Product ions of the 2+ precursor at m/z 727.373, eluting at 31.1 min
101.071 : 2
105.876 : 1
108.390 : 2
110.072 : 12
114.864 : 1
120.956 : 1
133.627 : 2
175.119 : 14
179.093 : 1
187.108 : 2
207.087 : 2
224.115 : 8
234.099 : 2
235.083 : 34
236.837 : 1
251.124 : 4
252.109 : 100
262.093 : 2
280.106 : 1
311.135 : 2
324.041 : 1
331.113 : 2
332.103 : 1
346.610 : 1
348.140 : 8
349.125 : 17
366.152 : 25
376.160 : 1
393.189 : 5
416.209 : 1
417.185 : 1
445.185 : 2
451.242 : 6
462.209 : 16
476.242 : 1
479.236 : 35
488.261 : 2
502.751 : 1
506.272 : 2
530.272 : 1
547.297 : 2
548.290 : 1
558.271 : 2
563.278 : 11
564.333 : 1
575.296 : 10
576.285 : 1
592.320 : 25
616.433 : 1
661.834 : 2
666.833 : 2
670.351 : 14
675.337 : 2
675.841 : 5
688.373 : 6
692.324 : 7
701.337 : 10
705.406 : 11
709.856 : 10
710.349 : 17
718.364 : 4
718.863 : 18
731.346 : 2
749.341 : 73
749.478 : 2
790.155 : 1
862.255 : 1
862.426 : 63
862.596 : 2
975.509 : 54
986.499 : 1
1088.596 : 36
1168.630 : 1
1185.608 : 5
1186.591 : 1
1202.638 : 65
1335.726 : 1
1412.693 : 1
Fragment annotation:
175.119: y1
476.242: y4
563.278: y5
692.324: y6
749.341: y7
862.426: y8
975.509: y9
488.261: y9(2+)
1088.596: y10
1202.638: y11
670.351: y12(2+)
252.109: b2
366.152: b3
479.236: b4
592.320: b5
705.406: b6
1185.608: y11-NH3
661.834: y12-NH3(2+)
234.099: b2-H2O
235.083: b2-NH3
348.140: b3-H2O
349.125: b3-NH3
462.209: b4-NH3
575.296: b5-NH3
688.373: b6-NH3
224.115: a2
451.242: a4
718.364: precursor-H2O(2+)
718.863: precursor-NH3(2+)
110.072: imm(H)
Peptide matches: {"NHNLLIGESTAER": 0.99}
Formula: C60H100N20O22; Explained intensity: 86%; Bonds covered: 10 of 12; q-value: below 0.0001; Organism: Paracoccus denitrificans; Precursor neutral mass: 1452.731 Da

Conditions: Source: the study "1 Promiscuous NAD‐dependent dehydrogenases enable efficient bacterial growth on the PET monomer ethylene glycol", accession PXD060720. The sample derives from Paracoccus denitrificans SD1. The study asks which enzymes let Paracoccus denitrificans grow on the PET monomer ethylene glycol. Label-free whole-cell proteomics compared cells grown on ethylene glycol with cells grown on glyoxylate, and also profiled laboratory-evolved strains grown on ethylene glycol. Recorded for this sample: material: cells. The protease here was trypsin. MS instrument: Orbitrap Exploris 480 | fragmentation: HCD.